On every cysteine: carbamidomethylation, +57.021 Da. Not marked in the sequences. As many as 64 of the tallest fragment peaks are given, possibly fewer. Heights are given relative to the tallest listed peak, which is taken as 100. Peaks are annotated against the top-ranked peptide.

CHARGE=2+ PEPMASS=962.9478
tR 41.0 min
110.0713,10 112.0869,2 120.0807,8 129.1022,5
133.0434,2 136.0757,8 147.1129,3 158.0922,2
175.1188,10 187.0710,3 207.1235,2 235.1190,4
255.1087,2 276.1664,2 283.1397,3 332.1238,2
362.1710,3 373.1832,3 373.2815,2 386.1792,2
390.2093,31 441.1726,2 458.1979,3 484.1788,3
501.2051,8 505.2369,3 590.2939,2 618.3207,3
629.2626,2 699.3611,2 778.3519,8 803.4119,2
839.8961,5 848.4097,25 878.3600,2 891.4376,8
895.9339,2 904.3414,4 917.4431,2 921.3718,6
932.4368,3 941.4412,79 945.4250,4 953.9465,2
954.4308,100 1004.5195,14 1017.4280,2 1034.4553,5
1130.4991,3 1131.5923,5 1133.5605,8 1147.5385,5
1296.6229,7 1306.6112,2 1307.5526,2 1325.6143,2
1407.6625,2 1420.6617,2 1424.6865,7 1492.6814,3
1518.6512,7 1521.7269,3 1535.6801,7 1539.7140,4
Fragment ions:
175.1188 y1
276.1664 y2
390.2093 y3
505.2369 y4
618.3207 y5
778.3519 y6
891.4376 y7
1004.5195 y8
1133.5605 y9
1296.6229 y10
1424.6865 y11
1539.7140 y12
848.4097 y13 2+
386.1792 b3
501.2051 b4
629.2626 b5
921.3718 b7
1034.4553 b8
1147.5385 b9
1420.6617 b11
1535.6801 b12
158.0922 y1-NH3
373.1832 y3-NH3
1407.6625 y11-NH3
839.8961 y13-NH3 2+
484.1788 b4-NH3
904.3414 b7-NH3
1017.4280 b8-NH3
1518.6512 b12-NH3
953.9465 prec-H2O 2+
954.4308 prec-NH3 2+
112.0869 immonium R-NH3
133.0434 immonium C(cam)
136.0757 immonium Y
Putative IDs:
1. [Carbamyl]-ADRDQYELLCLDNTR (confidence 99%)
Modifications: carbamylation on the N-terminus
Calculated mass: 1923.8745 Da
Precursor error: +3.4 ppm
Share of listed intensity explained: 65%
Cleavages seen: 13 of 14
Protein match: Serotransferrin (TF, P02787)
Protein positions: 237-251
Stretches of unproven order: A1-D2

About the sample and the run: Species sampled: Homo sapiens. Recorded for this sample: clinical group: histologically normal; time: adult; material: lung; extract: basic reversed-phase peptide fractionation; method: basic reversed-phase fractionation, LTQ Orbitrap Velos; fraction: 13. Digestion enzyme: trypsin. MS/MS fragmentation: HCD.